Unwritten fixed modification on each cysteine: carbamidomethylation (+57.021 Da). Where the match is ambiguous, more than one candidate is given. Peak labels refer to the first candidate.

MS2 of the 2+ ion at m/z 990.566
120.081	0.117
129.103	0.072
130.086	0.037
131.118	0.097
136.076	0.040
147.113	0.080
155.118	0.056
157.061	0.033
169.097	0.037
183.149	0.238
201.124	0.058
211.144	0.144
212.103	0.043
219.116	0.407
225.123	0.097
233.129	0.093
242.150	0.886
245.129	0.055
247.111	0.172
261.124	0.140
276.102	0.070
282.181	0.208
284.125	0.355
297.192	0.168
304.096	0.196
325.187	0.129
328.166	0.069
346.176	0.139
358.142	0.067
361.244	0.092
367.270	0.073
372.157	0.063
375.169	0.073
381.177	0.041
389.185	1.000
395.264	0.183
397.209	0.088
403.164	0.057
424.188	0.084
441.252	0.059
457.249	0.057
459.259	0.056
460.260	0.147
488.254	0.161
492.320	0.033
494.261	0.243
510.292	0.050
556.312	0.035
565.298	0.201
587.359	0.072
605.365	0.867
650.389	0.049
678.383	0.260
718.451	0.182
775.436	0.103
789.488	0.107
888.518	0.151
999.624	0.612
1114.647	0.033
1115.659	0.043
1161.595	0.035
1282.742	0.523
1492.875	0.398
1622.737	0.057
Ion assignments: 389.185 [b3], 242.150 [b2], 605.365 [y5], 999.624 [y9], 1282.742 [y12], 219.116 [int. M[Oxidation]V-CO], 1492.875 [y14], 284.125 [int. PAD], 494.261 [int. PIPAD], 183.149 [int. PI-CO], 282.181 [int. IPA], 565.298 [int. PADPLA], 395.264 [int. PLAL], 718.451 [y6], 247.111 [int. M[Oxidation]V], 488.254 [b4], 460.260 [a4], 211.144 [int. PI], 346.176 [int. PFT], 325.187 [b3-CH4SO], 120.081 [immonium F], 789.488 [y7], 225.123 [b2-NH3], 361.244 [y3], 397.209 [int. IPAD], 147.113 [y1], 375.169 [int. QM[Oxidation]V], 129.103 [y1-H2O], 587.359 [y5-H2O], 276.102 [int. QM[Oxidation]], 328.166 [int. PFT-H2O], 372.157 [b3-NH3], 457.249 [int. M[Oxidation]VPI], 459.259 [int. LPFT], 245.129 [int. PF], 1115.659 [y10 isotope], 381.177 [int. PADP], 169.097 [int. PA], 130.086 [y1-NH3], 1114.647 [y10], 492.320 [int. PLALP]
Matches:
1. LQM[Oxidation]VPIPADPLALPFTLK (prob. 99%)
Mods: oxidation on M3; Calculated mass: 1979.1166 Da; Explained intensity: 81%; Cleavages seen: 11 of 17; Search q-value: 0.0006

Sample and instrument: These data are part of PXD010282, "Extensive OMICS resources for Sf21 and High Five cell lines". Species in the dataset: Spodoptera frugiperda and Trichoplusia ni. Sample conditions: strain: Sf21; material: cells; extract: tryptic peptides, high pH reversed-phase prefractionated; method: MaxQuant Andromeda peak list, HCD FTMS. Cleavage enzyme: trypsin. Fragment peaks have been charge-reduced to 1+ wherever their charge could be determined.